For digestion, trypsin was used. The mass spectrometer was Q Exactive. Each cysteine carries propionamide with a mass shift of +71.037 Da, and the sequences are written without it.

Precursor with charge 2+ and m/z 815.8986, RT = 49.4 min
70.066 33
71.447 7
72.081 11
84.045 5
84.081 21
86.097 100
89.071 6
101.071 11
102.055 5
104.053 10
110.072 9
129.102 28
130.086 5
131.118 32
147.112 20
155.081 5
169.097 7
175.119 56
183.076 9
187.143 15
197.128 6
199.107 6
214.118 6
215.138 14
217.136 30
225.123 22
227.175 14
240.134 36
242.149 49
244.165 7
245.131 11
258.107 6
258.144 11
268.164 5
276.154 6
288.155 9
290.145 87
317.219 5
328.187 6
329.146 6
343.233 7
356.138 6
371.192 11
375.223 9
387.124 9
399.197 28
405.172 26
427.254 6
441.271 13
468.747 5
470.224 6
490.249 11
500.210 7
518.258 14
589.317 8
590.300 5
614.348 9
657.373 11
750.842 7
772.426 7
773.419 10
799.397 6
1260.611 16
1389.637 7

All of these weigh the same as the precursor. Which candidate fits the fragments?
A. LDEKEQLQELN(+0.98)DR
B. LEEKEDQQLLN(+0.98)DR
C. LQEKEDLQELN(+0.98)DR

C (LQEKEDLQELN(+0.98)DR). Matched b and y ions: 4 for A, 4 for B and 8 for C.

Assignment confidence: firm, 99%
Annotation: y1 (175.12), y2 (290.15), y3 (405.17), y4 (518.26), y10 (1260.61), y11 (1389.64), b2 (242.15), b3 (371.19), y12-NH3^2+ (750.84), b2-NH3 (225.12), internal EK-H2O (240.13), internal QE (258.11), internal EK (258.14), imm E-H2O (84.05), imm K-NH3 (84.08), imm L/I (86.10), imm Q (101.07), imm E (102.06)